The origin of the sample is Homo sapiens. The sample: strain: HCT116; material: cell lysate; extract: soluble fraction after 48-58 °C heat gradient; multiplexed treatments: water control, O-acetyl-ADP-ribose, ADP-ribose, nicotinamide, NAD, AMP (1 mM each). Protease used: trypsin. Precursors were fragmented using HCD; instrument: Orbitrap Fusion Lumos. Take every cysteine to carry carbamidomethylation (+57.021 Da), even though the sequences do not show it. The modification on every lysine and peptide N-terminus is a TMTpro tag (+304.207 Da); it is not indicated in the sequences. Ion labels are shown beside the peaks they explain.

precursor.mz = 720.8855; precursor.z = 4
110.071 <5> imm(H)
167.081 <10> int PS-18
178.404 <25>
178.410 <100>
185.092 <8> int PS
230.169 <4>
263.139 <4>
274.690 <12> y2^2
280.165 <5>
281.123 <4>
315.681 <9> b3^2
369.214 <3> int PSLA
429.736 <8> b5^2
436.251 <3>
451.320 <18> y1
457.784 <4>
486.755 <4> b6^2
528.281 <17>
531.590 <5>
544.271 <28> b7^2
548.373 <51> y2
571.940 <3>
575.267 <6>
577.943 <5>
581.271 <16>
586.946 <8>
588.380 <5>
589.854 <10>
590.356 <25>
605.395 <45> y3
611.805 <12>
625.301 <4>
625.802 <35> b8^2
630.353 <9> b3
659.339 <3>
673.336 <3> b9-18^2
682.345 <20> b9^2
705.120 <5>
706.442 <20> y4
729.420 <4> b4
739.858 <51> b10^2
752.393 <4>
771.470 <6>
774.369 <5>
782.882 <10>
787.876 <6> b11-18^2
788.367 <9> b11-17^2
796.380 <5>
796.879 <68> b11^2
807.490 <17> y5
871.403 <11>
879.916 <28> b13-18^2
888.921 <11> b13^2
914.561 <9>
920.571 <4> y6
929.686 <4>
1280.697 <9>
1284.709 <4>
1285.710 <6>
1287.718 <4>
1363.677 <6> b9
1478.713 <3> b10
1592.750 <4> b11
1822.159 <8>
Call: TSHVENDYIDNPSLALTTGPK (very high)
Share of listed intensity explained: 58% | Bond coverage: 16 of 20 | Organism: Homo sapiens | Neutral mass: 2879.513 Da